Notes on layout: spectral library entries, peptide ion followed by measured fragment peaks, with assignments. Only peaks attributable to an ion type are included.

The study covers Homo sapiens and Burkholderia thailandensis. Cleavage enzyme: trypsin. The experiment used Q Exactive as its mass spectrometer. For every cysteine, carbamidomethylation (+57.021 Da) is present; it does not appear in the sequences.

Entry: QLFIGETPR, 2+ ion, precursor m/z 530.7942
101.071	9	a1
112.087	1	immonium R-17
120.081	49	immonium F
158.093	1	y1-17
175.119	7	y1
187.071	2	GE internal
214.155	36	a2
224.140	26	b2-18
225.123	6	b2-17
233.164	12	LF-28 internal
242.150	16	b2
255.145	11	y2-17
261.159	4	LF internal
272.172	8	y2
336.687	2	y6^2+
356.193	3	y3-17
371.206	11	b3-18
372.190	9	b3-17
373.223	14	y3
389.219	13	b3
484.293	3	b4-18
502.261	6	y4
521.788	38	p-18^2+
541.274	3	y5-18
542.260	2	y5-17
559.284	100	y5
670.353	3	b6-18
672.368	44	y6
802.410	2	y7-17
819.436	69	y7
932.520	6	y8
Match confidence: 99%

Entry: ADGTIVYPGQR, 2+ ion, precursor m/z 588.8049
101.072	4	immonium Q
136.076	4	immonium Y
159.077	9	a2
175.119	12	y1
187.071	14	b2
187.144	4	TI-28 internal
197.129	3	TI-18 internal
215.139	4	TI internal
244.092	6	b3
254.150	8	GTI-18 internal
256.092	6	DGT-18 internal
272.160	6	GTI internal
274.103	5	DGT internal
317.146	4	a4
327.130	29	b4-18
345.141	15	b4
360.200	3	y3
440.218	22	b5-18
457.252	55	y4
539.285	5	b6-18
603.289	5	y5-17
620.315	72	y5
719.383	100	y6
832.468	36	y7
990.538	6	y9
Match confidence: 99%

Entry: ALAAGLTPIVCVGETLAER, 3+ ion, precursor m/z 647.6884
133.043	26	immonium C(cam)
157.134	33	a2
175.119	14	y1
185.128	38	b2
256.166	18	b3
375.200	17	y3
497.310	18	b6
589.331	27	y5
718.370	15	y6
775.396	100	y7
874.456	35	y8
1034.487	34	y9
Match confidence: 99%